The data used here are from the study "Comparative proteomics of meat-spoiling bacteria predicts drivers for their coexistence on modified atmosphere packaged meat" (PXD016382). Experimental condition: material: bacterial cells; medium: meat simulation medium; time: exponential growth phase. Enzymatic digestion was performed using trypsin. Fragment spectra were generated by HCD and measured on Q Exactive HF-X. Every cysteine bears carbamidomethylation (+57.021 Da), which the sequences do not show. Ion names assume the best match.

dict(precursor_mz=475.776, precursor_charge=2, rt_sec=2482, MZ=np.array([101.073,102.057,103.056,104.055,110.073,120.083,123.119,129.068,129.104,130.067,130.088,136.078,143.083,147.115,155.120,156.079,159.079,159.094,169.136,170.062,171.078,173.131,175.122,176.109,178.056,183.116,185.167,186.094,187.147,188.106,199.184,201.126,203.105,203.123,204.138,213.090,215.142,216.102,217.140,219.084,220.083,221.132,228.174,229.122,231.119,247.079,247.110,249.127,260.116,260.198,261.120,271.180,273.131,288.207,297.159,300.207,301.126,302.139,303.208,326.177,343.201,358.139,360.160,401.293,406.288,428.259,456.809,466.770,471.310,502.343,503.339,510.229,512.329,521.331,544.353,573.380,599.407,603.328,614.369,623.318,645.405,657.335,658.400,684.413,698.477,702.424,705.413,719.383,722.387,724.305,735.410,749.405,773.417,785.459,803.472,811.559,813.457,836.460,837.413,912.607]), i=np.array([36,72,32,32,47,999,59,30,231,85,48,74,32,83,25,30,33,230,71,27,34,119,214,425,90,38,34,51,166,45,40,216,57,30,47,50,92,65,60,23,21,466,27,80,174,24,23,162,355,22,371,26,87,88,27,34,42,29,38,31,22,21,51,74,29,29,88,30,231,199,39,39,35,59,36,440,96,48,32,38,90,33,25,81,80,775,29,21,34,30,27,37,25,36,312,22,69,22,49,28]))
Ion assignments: 175.122 y1, 288.207 y2, 401.293 y3, 502.343 y4, 573.380 y5, 702.424 y6, 803.472 y7, 249.127 b2, 271.180 y2-17, 684.413 y6-18, 343.201 y6-17^2, 785.459 y7-18, 231.119 b2-18, 360.160 b3-18, 221.132 a2, 466.770 precursor-18^2, 187.147 int. TL-28, 215.142 int. TL, 302.139 int. TEA, 102.057 immonium E, 120.083 immonium F
Peptide: FTEATLIR (confidence 99%)
Formula: C43H71N11O13
Matched intensity: 46%
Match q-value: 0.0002
Probably mixed in: NTVNDQWETLVKPAKR, 4+, precursor 475.51. Ions: 216.102 b2, 471.310 y4, 599.407 y5, 698.477 y6, 811.559 y7, 912.607 y8